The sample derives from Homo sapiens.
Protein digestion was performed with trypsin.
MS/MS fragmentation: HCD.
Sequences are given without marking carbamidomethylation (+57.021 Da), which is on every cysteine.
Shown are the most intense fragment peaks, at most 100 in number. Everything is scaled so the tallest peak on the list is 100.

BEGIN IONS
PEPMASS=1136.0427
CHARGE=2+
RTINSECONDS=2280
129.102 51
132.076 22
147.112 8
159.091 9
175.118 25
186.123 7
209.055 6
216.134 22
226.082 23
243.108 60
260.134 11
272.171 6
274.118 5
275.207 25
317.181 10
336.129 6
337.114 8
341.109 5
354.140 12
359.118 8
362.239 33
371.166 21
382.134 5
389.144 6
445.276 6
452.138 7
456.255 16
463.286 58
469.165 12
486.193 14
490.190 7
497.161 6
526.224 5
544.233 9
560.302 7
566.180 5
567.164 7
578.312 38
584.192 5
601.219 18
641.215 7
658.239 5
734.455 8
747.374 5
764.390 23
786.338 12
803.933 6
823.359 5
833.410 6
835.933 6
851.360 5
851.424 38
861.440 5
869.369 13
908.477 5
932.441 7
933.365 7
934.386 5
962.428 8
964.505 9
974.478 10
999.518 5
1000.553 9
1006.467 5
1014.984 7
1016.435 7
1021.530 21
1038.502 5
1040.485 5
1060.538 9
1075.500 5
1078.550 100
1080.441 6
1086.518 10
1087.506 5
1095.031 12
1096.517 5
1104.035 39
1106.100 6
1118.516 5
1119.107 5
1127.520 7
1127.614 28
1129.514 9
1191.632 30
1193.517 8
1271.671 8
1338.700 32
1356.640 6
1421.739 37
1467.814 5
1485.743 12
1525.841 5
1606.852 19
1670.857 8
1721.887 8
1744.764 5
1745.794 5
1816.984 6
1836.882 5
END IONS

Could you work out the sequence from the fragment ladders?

The precursor, m/z 1136.0427 with charge state 2+, has neutral mass 2270.071 Da.

y series read C-terminus first; origin at water plus a proton (19.018):
y1 147.112: +128.094 = K
y2 275.207: +128.095 = K
y3 362.239: +87.032 = S
y4 463.286: +101.047 = T
y5 578.312: +115.026 = D
y6 764.390: +186.078 = W
y7 851.424: +87.034 = S
y8 964.505: +113.081 = L/I
y9 1021.530: +57.025 = G
y10 1078.550: +57.020 = G
y11 1191.632: +113.082 = L/I
y12 1338.700: +147.068 = F
y13 1485.743: +147.043 = M(+15.99)
y15 1670.857: +185.114 = a gap consistent with G + K
Step from the final y ion to the whole peptide (MH+): 600.22 = a stretch that the mass alone does not identify

Start at 1.007 (a proton) and follow the b series from the N-terminus:
b2 243.108: +242.101 = a gap consistent with N + Q
b3 371.166: +128.058 = Q
b4 486.193: +115.027 = D
b5 601.219: +115.026 = D
b6 658.239: +57.020 = G
b7 786.338: +128.099 = K
b8 933.365: +147.027 = M(+15.99)
b9 1080.441: +147.076 = F
b10 1193.517: +113.076 = L/I

That gives <gap 242.101>QDDGKM[Oxidation]FLGGLSWDTSKK; these steps do not settle the rest. Read L as L or I.

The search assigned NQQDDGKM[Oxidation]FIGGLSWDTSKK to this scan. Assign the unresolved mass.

242.101 Da is NQ, whose residues add up to 242.102.
Whole peptide: calculated 2270.064 Da, measured 2270.071.

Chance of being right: 0.99
Assigned peaks: 129.10 [y1-18], 147.11 [y1], 159.09 [immonium W], 186.12 [int(GK)], 216.13 [int(SK)], 226.08 [b2-17], 243.11 [b2], 274.12 [int(SW)], 275.21 [y2], 317.18 [int(TSK)], 354.14 [b3-17], 359.12 [int(QDD)], 362.24 [y3], 371.17 [b3], 389.14 [int(SWD)], 445.28 [y4-18], 463.29 [y4], 469.17 [b4-17], 486.19 [b4], 490.19 [int(SWDT)], 560.30 [y5-18], 578.31 [y5], 584.19 [b5-17], 601.22 [b5], 641.22 [b6-17], 658.24 [b6], 764.39 [y6], 786.34 [b7], 803.93 [y15-64(2+)], 833.41 [y7-18], 835.93 [y15(2+)], 851.42 [y7], 869.37 [b8-64], 933.37 [b8], 964.51 [y8], 1006.47 [y18-17(2+)], 1014.98 [y18(2+)], 1016.44 [b9-64], 1021.53 [y9], 1060.54 [y10-18], 1078.55 [y10], 1080.44 [b9], 1104.04 [prec-64(2+)], 1127.52 [prec-17(2+)], 1191.63 [y11], 1193.52 [b10], 1338.70 [y12], 1421.74 [y13-64], 1485.74 [y13], 1606.85 [y15-64], 1670.86 [y15], 1721.89 [y16-64]
Probable co-eluting peptide: AIRDYQGPLKEHEVTIFVR (2+), giving 175.12 [y1], 456.26 [b4], 734.46 [y6], 747.37 [b6], 1000.55 [y8], 1271.67 [b11]